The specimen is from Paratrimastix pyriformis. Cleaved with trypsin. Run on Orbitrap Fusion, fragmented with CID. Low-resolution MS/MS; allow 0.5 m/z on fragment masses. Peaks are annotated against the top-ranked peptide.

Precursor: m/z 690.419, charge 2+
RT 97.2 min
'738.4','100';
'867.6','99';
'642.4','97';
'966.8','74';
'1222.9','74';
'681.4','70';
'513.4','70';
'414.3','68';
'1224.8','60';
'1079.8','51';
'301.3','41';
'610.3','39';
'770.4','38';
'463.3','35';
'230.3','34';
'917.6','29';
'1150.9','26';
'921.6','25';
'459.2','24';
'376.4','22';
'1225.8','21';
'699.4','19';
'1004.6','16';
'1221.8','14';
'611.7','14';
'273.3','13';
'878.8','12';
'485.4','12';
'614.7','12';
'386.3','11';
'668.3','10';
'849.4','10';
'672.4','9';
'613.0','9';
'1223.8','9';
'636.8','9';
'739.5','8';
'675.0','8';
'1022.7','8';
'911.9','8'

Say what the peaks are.
  376.4 y1 +K[+229.1629]
  463.3 y2 +S
  610.3 y3 +F
  738.4 y4 +Q
  867.6 y5 +E
  966.8 y6 +V
  1079.8 y7 +L
  301.3 b1 +[+229.1629]-A
  414.3 b2 +L
  513.4 b3 +V
  642.4 b4 +E
  770.4 b5 +Q
  917.6 b6 +F
  1004.6 b7 +S
  849.4 y5-H2O
  273.3 a1
  386.3 a2
  485.4 a3
  681.4 precursor-H2O^2
  739.5 y4+i

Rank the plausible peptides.
#1 [+229.1629]-ALVEQFSK[+229.1629] 99%

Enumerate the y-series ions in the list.
y1, y2, y3, y4, y5, y6 and y7.

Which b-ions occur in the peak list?
b1, b2, b3, b4, b5, b6 and b7.